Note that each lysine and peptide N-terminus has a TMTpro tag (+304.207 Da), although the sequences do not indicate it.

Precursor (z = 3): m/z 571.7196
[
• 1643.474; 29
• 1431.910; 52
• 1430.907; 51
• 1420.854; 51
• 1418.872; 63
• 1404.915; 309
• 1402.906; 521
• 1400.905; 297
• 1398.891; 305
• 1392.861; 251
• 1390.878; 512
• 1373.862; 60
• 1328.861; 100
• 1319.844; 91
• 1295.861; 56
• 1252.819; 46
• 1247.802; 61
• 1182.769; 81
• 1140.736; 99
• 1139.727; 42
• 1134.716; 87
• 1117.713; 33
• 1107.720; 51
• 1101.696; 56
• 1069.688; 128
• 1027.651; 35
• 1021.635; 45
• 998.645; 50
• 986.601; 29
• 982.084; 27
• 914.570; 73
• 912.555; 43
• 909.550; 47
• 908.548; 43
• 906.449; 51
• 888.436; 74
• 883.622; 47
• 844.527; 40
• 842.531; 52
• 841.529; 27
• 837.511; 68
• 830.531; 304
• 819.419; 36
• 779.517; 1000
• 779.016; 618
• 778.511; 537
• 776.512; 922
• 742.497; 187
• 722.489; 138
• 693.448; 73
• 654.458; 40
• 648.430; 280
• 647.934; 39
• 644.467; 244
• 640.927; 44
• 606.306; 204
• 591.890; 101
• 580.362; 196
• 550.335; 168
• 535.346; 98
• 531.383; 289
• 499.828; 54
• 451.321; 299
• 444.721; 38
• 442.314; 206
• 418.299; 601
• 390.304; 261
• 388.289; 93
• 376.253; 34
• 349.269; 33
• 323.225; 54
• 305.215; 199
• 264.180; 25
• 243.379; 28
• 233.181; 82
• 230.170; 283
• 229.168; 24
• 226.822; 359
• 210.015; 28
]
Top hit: ILLDAKK, 75%; ILLADKK, 20%
The peaks leave doubt about the order of one residue pair.
Precursor neutral mass: 1712.137 Da
Explained peaks under the best match: tag ion = 305.215, a1 = 390.304, b1 = 418.299, y2++ = 442.314, y1 = 451.321, b2 = 531.383, y4++ = 535.346, y5++ = 591.890, b3 = 644.467, y6++ = 648.430, b5 = 830.531, y2 = 883.622, y4 = 1069.688, y5 = 1182.769, y6 = 1295.861
Likely co-fragmented peptide: ADDVNSLIEK, 3+, precursor 571.33. Ions: y2 = 580.362, b3 = 606.306, y3 = 693.448, b5 = 819.419, b6 = 906.449

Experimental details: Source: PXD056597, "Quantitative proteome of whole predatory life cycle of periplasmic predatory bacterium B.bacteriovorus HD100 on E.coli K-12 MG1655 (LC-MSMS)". The sample comes from Bdellovibrio bacteriovorus HD100. Recorded for this sample: strain: HD100 and K-12 MG1655; material: cell pellet; genotype: wild type; medium: Ca/HEPES buffer. Protein digestion was performed with trypsin. Run on Orbitrap Fusion Lumos.